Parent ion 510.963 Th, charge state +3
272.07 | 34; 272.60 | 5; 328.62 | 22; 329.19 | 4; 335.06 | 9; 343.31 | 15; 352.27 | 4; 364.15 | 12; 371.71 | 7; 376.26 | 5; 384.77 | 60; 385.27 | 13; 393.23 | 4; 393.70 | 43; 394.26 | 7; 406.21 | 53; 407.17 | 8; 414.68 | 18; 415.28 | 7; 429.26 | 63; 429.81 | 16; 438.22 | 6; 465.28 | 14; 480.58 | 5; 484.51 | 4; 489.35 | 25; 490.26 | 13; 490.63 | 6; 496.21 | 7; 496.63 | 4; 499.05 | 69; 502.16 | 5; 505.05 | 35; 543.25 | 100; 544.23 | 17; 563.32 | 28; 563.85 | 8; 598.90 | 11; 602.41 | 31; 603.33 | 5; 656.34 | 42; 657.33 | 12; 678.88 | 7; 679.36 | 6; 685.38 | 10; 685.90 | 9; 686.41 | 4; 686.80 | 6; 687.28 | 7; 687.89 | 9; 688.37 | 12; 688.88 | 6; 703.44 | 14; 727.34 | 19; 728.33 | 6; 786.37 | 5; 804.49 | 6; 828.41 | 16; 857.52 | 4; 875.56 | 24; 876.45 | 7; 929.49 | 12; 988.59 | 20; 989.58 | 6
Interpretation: [TMTpro]-AILTTAIHAC[Carbamidomethyl]R, probability 0.99
Calculated monoisotopic mass: 1529.8673 Da
Matched intensity: 69%
Backbone bonds with an ion: 10 of 10
From protein: ATP phosphoribosyltransferase (hisG, A0A291Q3Y4)
Taxon: Streptomyces formicae
Matched peaks: {"y4^2": 272.07, "y5^2": 328.62, "y2": 335.06, "y6^2": 364.15, "b1": 376.26, "b5-18^2": 393.70, "y3": 406.21, "y3+i": 407.17, "y7^2": 414.68, "b6-18^2": 429.26, "y8^2": 465.28, "b2": 489.35, "prec-18^3": 505.05, "y4": 543.25, "y4+i": 544.23, "b8^2": 563.32, "b9^2": 598.90, "b3": 602.41, "b3+i": 603.33, "y5": 656.34, "y5+i": 657.33, "b10^2": 678.88, "b4-18": 685.38, "b4": 703.44, "y6": 727.34, "y6+i": 728.33, "b5": 804.49, "y7": 828.41, "b6-18": 857.52, "b6": 875.56, "b6+i": 876.45, "y8": 929.49, "b7": 988.59, "b7+i": 989.58}

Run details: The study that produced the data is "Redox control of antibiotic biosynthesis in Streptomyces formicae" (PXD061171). Species: Streptomyces formicae. Sample conditions: material: whole-cell biomass; medium: SFM agar; time: 5 days growth. Digested with trypsin. Data were collected with CID fragmentation on Orbitrap Eclipse. The fragment scans are low resolution (about ±0.5 m/z).